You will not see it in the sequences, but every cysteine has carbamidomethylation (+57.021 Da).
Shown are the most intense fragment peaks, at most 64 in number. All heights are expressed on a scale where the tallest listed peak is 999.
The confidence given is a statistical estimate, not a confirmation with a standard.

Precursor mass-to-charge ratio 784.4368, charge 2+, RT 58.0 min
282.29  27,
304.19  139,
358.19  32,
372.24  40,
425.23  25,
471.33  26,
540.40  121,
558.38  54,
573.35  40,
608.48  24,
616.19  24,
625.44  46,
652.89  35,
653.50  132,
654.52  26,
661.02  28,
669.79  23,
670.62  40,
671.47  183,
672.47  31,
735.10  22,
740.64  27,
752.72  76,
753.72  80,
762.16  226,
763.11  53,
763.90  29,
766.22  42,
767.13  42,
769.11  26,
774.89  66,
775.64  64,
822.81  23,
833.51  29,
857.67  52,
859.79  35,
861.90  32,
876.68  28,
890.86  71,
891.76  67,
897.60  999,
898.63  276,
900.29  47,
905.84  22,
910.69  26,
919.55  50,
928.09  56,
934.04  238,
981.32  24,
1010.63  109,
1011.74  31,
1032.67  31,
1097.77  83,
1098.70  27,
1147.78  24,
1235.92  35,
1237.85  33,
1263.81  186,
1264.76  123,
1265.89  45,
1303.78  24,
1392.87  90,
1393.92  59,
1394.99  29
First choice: VEELSLPQVDALVR
Reliability: 99%
Next best: n/a
PTMs: none
Elemental formula: C69H118N18O23
Calculated monoisotopic mass: 1566.8617 Da
Precursor error: -1.7 ppm
Cleavages seen: 8 of 13
From protein: Uncharacterized protein (Tb09.160.3220, Q38F80)
Measured neutral mass: 1566.859 Da
Ions assigned: b3 (358.19); b4 (471.33); b5-H2O (540.40); b5 (558.38); y5 (573.35); b6-H2O (653.50); y12 2+ (670.62); b6 (671.47); y6 (672.47); y13 2+ (735.10); p-H2O 2+ (775.64); y8 (897.60); y8 isotope (898.63); y9 (1010.63); y9 isotope (1011.74); y10 (1097.77); y10 isotope (1098.70)

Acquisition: Source species: Trypanosoma brucei brucei TREU927. Sample conditions: strain: TREU927; material: affinity-purified mitoribosomal small subunit assembly intermediate. Digested with trypsin. Instrument used: LTQ Orbitrap Elite. Fragment masses are of low resolution, good to about 0.5 m/z.